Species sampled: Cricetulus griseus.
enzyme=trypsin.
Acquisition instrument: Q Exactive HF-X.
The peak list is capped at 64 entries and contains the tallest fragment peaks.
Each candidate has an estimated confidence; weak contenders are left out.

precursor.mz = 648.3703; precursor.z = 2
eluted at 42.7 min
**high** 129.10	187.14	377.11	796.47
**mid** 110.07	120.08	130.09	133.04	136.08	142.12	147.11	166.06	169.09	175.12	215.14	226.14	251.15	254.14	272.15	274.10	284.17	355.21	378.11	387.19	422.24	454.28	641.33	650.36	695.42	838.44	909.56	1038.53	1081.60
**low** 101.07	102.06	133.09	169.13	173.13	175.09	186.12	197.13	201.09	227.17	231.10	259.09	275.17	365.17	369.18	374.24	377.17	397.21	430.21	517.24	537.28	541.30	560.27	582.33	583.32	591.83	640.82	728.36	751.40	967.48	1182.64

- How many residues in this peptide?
  Number of residues: 12.

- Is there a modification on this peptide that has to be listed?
  Yes; deamidation on N4.

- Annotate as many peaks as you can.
  147.11 [y1], 284.17 [y2], 355.21 [y3], 454.28 [y4], 582.33 [y5], 695.42 [y6], 796.47 [y7], 909.56 [y8], 1081.60 [y10], 541.30 [y10(2+)], 1182.64 [y11], 591.83 [y11(2+)], 215.14 [b2], 387.19 [b4], 129.10 [y1-H2O], 130.09 [y1-NH3], 197.13 [b2-H2O], 369.18 [b4-H2O], 583.32 [b6-H2O], 187.14 [a2], 274.10 [TGN[Deamidated] internal], 101.07 [immonium Q], 110.07 [immonium H]

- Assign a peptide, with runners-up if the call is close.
  LTGN[Deamidated]LTIQVAHK [98%]